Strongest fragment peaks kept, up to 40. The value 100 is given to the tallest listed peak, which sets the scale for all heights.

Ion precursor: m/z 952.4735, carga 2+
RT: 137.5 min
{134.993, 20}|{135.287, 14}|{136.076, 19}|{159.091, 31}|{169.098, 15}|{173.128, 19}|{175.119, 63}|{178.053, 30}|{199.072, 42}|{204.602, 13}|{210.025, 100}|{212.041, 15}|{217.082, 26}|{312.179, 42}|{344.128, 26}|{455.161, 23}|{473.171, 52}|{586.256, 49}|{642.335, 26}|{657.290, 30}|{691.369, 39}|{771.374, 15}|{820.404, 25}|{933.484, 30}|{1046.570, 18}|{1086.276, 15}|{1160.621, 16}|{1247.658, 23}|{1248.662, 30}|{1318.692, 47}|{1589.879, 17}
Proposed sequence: C[+39.9949]LSELASNLLEHEIHR
ID confidence: fair, 70%
Other possibilities: none
Precursor neutral mass: 1902.932 Da
Marked peaks:
- y1, 175.119
- int. SE-H2O, 199.072
- int. SE, 217.082
- y2, 312.179
- b3, 344.128
- b4-H2O, 455.161
- b4, 473.171
- b5, 586.256
- b6, 657.290
- y5, 691.369
- y6, 820.404
- y7, 933.484
- y8, 1046.570
- y9, 1160.621
- y10, 1247.658
- y10 isotope, 1248.662
- y11, 1318.692

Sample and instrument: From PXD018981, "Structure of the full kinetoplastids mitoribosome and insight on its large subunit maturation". Organisms in this study: Leishmania tarentolae and Trypanosoma cruzi cruzi. Proteins were cut into peptides with trypsin. The fragmentation method was HCD, and the measurements were made on Q Exactive.